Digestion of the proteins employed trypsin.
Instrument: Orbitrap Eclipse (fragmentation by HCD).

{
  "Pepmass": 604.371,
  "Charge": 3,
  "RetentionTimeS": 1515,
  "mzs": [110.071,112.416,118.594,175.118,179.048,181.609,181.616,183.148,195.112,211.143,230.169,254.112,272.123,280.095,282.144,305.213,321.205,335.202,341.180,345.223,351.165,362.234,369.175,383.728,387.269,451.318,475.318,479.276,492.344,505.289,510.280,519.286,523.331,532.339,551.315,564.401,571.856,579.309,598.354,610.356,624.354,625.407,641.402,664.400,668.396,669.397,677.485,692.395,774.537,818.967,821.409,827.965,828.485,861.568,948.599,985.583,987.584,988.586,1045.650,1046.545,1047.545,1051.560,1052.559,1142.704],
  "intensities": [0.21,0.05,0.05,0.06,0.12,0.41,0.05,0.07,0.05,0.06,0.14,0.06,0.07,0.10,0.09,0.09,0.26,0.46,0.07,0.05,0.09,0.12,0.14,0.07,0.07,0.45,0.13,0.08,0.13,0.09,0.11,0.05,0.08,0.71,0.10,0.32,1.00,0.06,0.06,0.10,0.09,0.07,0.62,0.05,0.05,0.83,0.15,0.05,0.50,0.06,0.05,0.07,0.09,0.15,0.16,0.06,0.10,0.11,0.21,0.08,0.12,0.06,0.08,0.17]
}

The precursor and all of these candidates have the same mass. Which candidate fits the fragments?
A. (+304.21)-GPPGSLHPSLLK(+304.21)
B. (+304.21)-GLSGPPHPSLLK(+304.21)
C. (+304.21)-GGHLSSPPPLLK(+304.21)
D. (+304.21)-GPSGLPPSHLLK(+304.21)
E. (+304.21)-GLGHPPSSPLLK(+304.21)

E
Totals of matched b and y ions: 6 for A, 7 for B, 11 for C, 5 for D and 18 for E.

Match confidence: secure, 99%
Annotated peaks:
- 571.86: y8^2
- 669.40: b4
- 532.34: b3
- 641.40: a4
- 774.54: y4
- 335.20: b4^2
- 451.32: y1
- 564.40: y2
- 110.07: imm. H
- 1045.65: y7
- 1142.70: y8
- 948.60: y6
- 677.49: y3
- 861.57: y5
- 369.18: int. PPSS
- 475.32: b2
- 362.23: b1
- 510.28: b8-H2O^2
- 282.14: int. PPS
- 305.21: cleaved tag
- 624.35: b10^2
- 523.33: y7^2
- 183.15: int. PL-CO
- 383.73: b5^2
- 272.12: int. PSS
- 211.14: int. PL
- 579.31: int. PPSSPL
- 254.11: int. PSS-H2O
- 195.11: int. PP
- 519.29: b8^2